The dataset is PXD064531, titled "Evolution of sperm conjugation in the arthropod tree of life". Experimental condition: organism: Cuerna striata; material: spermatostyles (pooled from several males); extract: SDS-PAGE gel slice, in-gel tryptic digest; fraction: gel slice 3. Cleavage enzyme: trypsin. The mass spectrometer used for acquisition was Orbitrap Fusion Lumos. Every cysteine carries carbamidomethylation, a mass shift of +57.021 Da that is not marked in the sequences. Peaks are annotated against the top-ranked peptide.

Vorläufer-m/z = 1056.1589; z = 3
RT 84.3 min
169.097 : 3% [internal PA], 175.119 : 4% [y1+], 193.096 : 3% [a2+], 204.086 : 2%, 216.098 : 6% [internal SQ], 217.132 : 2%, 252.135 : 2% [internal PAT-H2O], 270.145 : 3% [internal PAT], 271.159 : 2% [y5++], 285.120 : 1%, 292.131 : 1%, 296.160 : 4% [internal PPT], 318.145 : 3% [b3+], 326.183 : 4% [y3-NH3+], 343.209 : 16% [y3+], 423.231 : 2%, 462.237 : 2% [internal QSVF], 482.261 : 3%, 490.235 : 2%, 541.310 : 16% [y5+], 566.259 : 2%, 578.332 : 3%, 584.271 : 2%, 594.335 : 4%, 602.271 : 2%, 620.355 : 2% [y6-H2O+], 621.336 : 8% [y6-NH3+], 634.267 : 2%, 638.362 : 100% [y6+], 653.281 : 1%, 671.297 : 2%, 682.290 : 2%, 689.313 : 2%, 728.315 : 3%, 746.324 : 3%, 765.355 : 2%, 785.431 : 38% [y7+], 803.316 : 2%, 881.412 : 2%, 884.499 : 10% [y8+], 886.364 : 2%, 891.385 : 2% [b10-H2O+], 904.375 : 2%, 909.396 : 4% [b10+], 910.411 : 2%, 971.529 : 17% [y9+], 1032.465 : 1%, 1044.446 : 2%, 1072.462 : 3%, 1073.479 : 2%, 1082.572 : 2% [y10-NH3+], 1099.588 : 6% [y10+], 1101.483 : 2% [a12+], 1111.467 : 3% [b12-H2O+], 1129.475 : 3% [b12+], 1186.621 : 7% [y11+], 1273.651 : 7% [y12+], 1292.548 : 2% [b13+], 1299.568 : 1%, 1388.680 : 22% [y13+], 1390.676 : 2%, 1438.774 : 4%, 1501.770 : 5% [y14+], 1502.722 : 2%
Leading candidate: GYPATGSSTSGYYSASQLDSSQSVFPPTPAR
Confidence in the match: 99%
PTMs: none
Calculated monoisotopic mass: 3165.4527 Da
Mass error: +0.7 ppm
Cleavages seen: 16 of 30
Protein match: Uncharacterized protein (g.32133, A0A1B6GX85)
Observed mass: 3165.455 Da
Residues the ladder does not order: G1-P3, A4-S10, G11-Y12, S14-Q17, P27-T28, P29-A30